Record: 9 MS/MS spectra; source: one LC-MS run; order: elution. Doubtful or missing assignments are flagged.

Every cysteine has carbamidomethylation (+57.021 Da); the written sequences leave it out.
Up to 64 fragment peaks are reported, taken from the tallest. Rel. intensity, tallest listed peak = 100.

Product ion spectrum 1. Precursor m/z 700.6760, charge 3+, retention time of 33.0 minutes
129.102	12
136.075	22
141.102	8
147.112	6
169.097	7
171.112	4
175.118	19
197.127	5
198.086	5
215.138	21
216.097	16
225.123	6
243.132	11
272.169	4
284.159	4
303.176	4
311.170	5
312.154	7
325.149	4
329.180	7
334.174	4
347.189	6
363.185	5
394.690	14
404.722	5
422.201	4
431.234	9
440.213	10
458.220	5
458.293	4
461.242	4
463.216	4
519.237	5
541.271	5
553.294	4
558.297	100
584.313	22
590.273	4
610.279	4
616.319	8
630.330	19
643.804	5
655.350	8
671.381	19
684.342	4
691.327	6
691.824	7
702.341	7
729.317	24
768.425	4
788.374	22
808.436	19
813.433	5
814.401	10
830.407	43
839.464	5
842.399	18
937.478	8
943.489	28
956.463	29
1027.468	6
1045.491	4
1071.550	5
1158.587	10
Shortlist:
#1 VKDMAAPGTSSVPAPTAGN[+0.9840]AEK - strong, 90%
Monoisotopic mass: 2099.0205 Da
Annotated peaks:
147.112  y1
347.189  y3
519.237  y5
590.273  y6
691.327  y7
788.374  y8
394.690  y8²⁺
956.463  y10
1045.491  b11
129.102  y1-H2O
329.180  y3-H2O

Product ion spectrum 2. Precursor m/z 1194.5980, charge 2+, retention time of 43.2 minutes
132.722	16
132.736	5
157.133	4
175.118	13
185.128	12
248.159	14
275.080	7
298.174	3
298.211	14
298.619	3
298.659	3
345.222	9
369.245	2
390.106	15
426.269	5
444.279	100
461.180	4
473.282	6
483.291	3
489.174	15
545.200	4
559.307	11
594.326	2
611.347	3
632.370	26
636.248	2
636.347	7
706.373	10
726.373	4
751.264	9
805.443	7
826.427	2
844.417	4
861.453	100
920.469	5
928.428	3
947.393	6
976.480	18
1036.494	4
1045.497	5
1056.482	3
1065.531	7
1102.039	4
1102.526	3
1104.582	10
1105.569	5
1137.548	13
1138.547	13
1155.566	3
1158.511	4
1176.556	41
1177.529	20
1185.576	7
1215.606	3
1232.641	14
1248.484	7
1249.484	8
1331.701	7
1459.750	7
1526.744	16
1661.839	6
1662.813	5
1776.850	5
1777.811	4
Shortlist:
#1 ALLANQDSDQVQKDPQYQGLR isolated at M+1 - very strong, 99%
Monoisotopic mass: 2386.1877 Da
Annotated peaks:
175.118  y1
345.222  y3
473.282  y4
636.347  y5
861.453  y7
976.480  y8
1104.582  y9
1232.641  y10
1331.701  y11
1459.750  y12
1661.839  y14
1776.850  y15
1045.497  y18²⁺
1102.039  y19²⁺
185.128  b2
298.211  b3
369.245  b4
483.291  b5
611.347  b6
726.373  b7
928.428  b9
1056.482  b10
1155.566  b11
706.373  b13²⁺
1526.744  b14
844.417  y7-NH3
1215.606  y10-NH3
1036.494  y18-H2O²⁺
594.326  b6-NH3
1137.548  b11-H2O
1138.547  b11-NH3
157.133  a2
1185.576  prec-NH3²⁺

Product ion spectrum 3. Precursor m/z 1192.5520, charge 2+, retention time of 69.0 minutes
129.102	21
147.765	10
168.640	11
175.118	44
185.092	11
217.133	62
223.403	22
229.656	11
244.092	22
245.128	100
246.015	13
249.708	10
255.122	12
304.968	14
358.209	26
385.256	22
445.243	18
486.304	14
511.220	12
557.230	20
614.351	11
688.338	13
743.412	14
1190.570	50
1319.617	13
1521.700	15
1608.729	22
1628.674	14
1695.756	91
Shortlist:
#1 DGASPFISSTTEGENFEQTPLR isolated at M+1 - very strong, 99%
Monoisotopic mass: 2382.0975 Da
Annotated peaks:
175.118  y1
385.256  y3
486.304  y4
614.351  y5
743.412  y6
1190.570  y10
1319.617  y11
1521.700  y13
1608.729  y14
1695.756  y15
244.092  b3
688.338  b7
557.230  b6-H2O
185.092  internal-SP
217.133  internal-PF-CO
245.128  internal-PF
358.209  internal-PFI
445.243  internal-SPFI

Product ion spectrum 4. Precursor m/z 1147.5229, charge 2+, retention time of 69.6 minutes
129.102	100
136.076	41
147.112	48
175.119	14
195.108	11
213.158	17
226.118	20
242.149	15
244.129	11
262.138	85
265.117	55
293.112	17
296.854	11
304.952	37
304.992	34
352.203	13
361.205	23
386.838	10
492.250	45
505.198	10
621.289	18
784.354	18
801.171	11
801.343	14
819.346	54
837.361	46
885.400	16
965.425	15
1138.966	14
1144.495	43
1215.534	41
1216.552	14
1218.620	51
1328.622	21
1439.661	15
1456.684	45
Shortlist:
#1 EYSDDKVQLAMQTYEMVDK isolated at M+1 - strong, 90%
Monoisotopic mass: 2292.0290 Da
Annotated peaks:
147.112  y1
262.138  y2
361.205  y3
492.250  y4
621.289  y5
784.354  y6
885.400  y7
1144.495  y9
1215.534  y10
1328.622  y11
1456.684  y12
293.112  b2
837.361  b7
965.425  b8
129.102  y1-H2O
244.129  y2-H2O
1439.661  y12-NH3
819.346  b7-H2O
265.117  a2
242.149  internal-QL
136.076  imm(Y)

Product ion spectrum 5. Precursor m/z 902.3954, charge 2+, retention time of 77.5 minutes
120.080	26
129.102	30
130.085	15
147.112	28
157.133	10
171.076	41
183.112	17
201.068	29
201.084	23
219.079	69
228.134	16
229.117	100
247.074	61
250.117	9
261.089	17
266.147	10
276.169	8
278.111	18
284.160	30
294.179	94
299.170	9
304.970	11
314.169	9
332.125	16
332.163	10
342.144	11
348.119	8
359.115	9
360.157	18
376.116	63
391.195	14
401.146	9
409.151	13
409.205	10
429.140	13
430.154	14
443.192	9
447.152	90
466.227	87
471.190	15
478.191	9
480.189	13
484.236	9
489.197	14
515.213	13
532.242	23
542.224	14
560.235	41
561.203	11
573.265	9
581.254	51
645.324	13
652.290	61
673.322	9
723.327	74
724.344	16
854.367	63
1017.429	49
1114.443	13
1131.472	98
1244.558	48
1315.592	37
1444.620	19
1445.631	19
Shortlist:
#1 LN[+0.9840]MEAINYMAADGDFK - strong, 95%
Monoisotopic mass: 1802.7855 Da
Annotated peaks:
147.112  y1
294.179  y2
409.205  y3
466.227  y4
581.254  y5
652.290  y6
723.327  y7
854.367  y8
1017.429  y9
1131.472  y10
1244.558  y11
1315.592  y12
229.117  b2
360.157  b3
489.197  b4
560.235  b5
673.322  b6
129.102  y1-H2O
130.085  y1-NH3
276.169  y2-H2O
391.195  y3-H2O
1114.443  y10-NH3
342.144  b3-H2O
471.190  b4-H2O
542.224  b5-H2O
332.163  a3
532.242  a5
645.324  a6
201.084  internal-EA
219.079  internal-N[+0.9840]M-CO
228.134  internal-IN
247.074  internal-N[+0.9840]M
250.117  internal-NY-CO
261.089  internal-ME
278.111  internal-NY
299.170  internal-AIN
314.169  internal-EAI
332.125  internal-MEA
359.115  internal-ADGD
376.116  internal-N[+0.9840]ME
409.151  internal-NYM
447.152  internal-N[+0.9840]MEA
480.189  internal-NYMA
120.080  imm(F)

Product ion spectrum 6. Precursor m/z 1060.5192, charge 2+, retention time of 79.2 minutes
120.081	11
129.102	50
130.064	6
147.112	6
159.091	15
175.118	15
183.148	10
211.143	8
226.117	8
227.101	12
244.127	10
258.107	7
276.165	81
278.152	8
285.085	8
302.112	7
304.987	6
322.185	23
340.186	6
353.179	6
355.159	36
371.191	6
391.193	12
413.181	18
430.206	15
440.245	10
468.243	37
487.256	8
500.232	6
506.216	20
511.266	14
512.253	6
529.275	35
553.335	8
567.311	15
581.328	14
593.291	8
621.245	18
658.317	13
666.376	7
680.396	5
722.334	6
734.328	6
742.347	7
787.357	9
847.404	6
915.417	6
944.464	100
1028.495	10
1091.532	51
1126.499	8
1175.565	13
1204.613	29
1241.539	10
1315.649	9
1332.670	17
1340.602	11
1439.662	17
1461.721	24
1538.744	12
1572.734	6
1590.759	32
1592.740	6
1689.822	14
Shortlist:
#1 WDKVEEQLFPLIDDDTR isolated at M+1 - very strong, 99%
Monoisotopic mass: 2118.0269 Da
Annotated peaks:
175.118  y1
276.165  y2
391.193  y3
506.216  y4
621.245  y5
734.328  y6
847.404  y7
944.464  y8
1091.532  y9
1204.613  y10
1332.670  y11
1461.721  y12
1590.759  y13
1689.822  y14
302.112  b2
430.206  b3
529.275  b4
658.317  b5
787.357  b6
915.417  b7
1028.495  b8
1175.565  b9
1315.649  y11-NH3
1572.734  y13-H2O
413.181  b3-NH3
511.266  b4-H2O
512.253  b4-NH3
183.148  internal-PL-CO
211.143  internal-PL
244.127  internal-DK
258.107  internal-EQ
353.179  internal-EQL-H2O
371.191  internal-EQL
500.232  internal-EEQL
120.081  imm(F)
159.091  imm(W)

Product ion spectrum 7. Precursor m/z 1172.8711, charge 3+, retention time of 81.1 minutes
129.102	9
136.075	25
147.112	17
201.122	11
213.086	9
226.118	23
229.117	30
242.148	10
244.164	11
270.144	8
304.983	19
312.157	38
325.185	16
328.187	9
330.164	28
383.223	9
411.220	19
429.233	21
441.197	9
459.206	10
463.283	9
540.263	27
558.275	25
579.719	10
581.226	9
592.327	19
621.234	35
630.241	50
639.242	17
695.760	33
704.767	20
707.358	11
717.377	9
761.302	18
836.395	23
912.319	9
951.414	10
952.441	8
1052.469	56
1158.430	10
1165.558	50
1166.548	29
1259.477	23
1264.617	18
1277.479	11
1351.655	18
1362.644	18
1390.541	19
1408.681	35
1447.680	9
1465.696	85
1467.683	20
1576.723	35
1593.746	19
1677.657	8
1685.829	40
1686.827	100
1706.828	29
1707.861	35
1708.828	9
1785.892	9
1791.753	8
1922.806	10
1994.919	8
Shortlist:
#1 EQDHASDEYTTMLSSILQGGSVITDEDETSKK isolated at M+2 - very strong, 99%
Monoisotopic mass: 3513.5941 Da
Annotated peaks:
147.112  y1
463.283  y4
592.327  y5
707.358  y6
836.395  y7
951.414  y8
1052.469  y9
1165.558  y10
1264.617  y11
1351.655  y12
1408.681  y13
1465.696  y14
1593.746  y15
1706.828  y16
1467.683  y27²⁺
581.226  b5
912.319  b8
1277.479  b11
639.242  b11²⁺
704.767  b12²⁺
761.302  b13²⁺
129.102  y1-H2O
1447.680  y14-H2O
1576.723  y15-NH3
1158.430  b10-H2O
579.719  b10-H2O²⁺
1259.477  b11-H2O
630.241  b11-H2O²⁺
695.760  b12-H2O²⁺
1677.657  b15-H2O
1791.753  b16-NH3
201.122  internal-LS
242.148  internal-LQ
330.164  internal-ITD
429.233  internal-VITD
459.206  internal-ITDE
136.075  imm(Y)

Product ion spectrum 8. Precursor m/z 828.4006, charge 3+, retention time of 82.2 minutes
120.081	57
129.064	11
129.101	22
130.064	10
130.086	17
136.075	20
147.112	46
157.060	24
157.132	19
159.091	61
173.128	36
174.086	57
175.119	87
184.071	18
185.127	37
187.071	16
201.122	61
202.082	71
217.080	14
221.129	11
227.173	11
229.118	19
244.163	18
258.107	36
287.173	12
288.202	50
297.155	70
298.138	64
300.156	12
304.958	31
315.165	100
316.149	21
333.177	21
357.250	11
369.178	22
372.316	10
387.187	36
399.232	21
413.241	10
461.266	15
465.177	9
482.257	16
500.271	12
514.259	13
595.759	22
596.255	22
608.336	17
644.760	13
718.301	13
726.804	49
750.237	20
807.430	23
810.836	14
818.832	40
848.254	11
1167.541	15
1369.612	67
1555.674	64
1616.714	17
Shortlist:
#1 NSILAIDSIWSDTDDDIFKGEK isolated at M+1 - strong, 90%
Monoisotopic mass: 2481.1911 Da
Annotated peaks:
147.112  y1
333.177  y3
461.266  y4
608.336  y5
1167.541  y10
1369.612  y12
1555.674  y13
202.082  b2
315.165  b3
129.101  y1-H2O
130.086  y1-NH3
316.149  y3-NH3
184.071  b2-H2O
297.155  b3-H2O
298.138  b3-NH3
482.257  b5-NH3
174.086  a2
287.173  a3
157.132  internal-LA-CO
173.128  internal-SI-CO
185.127  internal-LA
187.071  internal-GE
201.122  internal-SI
217.080  internal-DT
227.173  internal-IL
229.118  internal-ID
300.156  internal-AID
387.187  internal-AIDS
120.081  imm(F)
159.091  imm(W)

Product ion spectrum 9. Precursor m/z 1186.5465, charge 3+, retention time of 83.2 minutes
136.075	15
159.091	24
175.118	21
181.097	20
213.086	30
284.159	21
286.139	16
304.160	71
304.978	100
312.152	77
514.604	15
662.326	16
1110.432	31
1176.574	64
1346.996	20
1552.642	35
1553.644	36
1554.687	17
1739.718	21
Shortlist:
#1 SPASTFALSSQVPDVMVVGEPTLMGGEFGDEDER isolated at M+3 - weak, 60%
Annotated peaks:
175.118  y1
304.160  y2
1110.432  y10
1552.642  y14
662.326  b7
1176.574  b12
286.139  internal-VGE
312.152  internal-VPD
1553.644  y14 iso1

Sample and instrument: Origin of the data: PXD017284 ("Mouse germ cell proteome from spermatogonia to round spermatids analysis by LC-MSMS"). This sample is of Mus musculus origin. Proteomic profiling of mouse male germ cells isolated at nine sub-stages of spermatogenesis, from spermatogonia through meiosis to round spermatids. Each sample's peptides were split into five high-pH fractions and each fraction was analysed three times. Conditions of this sample: material: male germ cells; fraction: fraction 1. Proteolysis was carried out with trypsin. These are HCD spectra acquired on Q Exactive HF.